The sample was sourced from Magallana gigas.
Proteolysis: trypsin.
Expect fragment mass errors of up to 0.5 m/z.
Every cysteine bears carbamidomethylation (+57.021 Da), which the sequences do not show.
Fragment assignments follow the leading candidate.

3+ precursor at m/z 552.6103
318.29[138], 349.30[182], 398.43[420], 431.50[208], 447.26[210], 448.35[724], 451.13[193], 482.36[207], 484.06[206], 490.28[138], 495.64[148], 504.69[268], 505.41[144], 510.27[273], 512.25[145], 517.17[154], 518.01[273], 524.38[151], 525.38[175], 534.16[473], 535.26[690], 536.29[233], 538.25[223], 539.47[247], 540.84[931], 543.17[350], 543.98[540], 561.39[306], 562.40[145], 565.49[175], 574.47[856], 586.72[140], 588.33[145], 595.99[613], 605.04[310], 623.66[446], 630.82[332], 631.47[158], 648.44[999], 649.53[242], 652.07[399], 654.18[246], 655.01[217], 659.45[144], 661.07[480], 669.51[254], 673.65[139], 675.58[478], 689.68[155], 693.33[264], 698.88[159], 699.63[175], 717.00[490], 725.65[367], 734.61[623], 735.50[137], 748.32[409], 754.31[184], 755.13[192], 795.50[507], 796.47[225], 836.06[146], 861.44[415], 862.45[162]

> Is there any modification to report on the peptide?
None.

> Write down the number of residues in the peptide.
15 residues in total.

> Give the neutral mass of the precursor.
It comes to 1654.809 Da, via (m/z − 1.00728) × 3.

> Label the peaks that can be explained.
y3 (349.30), y7²⁺ (398.43), b8²⁺ (431.50), y4 (448.35), y9²⁺ (512.25), y5 (561.39), b11-H2O²⁺ (595.99), b11²⁺ (605.04), y6 (648.44), y6 iso1 (649.53), y12²⁺ (661.07), y13²⁺ (734.61), b7 (748.32), y7 (795.50), y7 iso1 (796.47), b8 (861.44), b8 iso1 (862.45)

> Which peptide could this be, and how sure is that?
#1 STFPEADIFSLVDSK | 99%

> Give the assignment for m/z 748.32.
The ion b7 gives the peak at m/z 748.32; it corresponds to the first 7 residues (STFPEAD), charge 1+.

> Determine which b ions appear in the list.
b7, b8 and b11.

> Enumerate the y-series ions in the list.
y3, y4, y5, y6, y7, y9, y12 and y13.

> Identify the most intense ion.
Identity of m/z 648.44: y6 - the last 6 residues (SLVDSK), charge 1+.